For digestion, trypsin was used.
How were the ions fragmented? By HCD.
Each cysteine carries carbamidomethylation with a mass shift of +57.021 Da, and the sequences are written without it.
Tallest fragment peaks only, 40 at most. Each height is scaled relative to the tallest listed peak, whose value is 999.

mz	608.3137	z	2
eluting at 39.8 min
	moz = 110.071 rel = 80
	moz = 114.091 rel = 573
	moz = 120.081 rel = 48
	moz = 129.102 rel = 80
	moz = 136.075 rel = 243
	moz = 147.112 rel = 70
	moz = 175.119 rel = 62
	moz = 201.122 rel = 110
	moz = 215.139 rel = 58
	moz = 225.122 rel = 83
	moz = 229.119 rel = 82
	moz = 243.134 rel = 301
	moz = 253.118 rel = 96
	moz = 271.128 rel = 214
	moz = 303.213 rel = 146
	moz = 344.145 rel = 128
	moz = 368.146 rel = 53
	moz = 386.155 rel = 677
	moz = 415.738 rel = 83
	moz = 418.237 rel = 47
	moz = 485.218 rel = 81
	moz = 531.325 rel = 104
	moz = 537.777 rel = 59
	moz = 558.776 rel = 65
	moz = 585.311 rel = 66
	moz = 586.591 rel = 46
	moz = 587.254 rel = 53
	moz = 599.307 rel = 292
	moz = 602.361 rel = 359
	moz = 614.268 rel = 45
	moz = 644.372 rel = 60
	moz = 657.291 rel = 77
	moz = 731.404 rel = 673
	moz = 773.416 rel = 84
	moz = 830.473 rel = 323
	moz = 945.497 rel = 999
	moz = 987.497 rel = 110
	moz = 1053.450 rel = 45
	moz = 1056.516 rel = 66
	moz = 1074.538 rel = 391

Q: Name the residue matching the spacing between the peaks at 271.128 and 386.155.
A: The residue matching the gap of 115.027 is aspartate (D), residue mass 115.027.

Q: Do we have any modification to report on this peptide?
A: Yes. Reportable: acetylation on the N-terminus.

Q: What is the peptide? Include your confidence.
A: (ac)-VEDVEALDRK
Assignment confidence: very high, 99%
Other contenders: none

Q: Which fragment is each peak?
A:
m/z 147.112: y(1)
m/z 303.213: y(2)
m/z 418.237: y(3)
m/z 531.325: y(4)
m/z 602.361: y(5)
m/z 731.404: y(6)
m/z 830.473: y(7)
m/z 415.738: y(7) 2+
m/z 945.497: y(8)
m/z 1074.538: y(9)
m/z 537.777: y(9) 2+
m/z 271.128: b(2)
m/z 386.155: b(3)
m/z 485.218: b(4)
m/z 614.268: b(5)
m/z 129.102: y(1)-H2O
m/z 1056.516: y(9)-H2O
m/z 253.118: b(2)-H2O
m/z 368.146: b(3)-H2O
m/z 114.091: a(1)
m/z 243.134: a(2)
m/z 599.307: precursor-H2O 2+
m/z 201.122: VE-CO internal
m/z 229.119: VE internal
m/z 344.145: EDV internal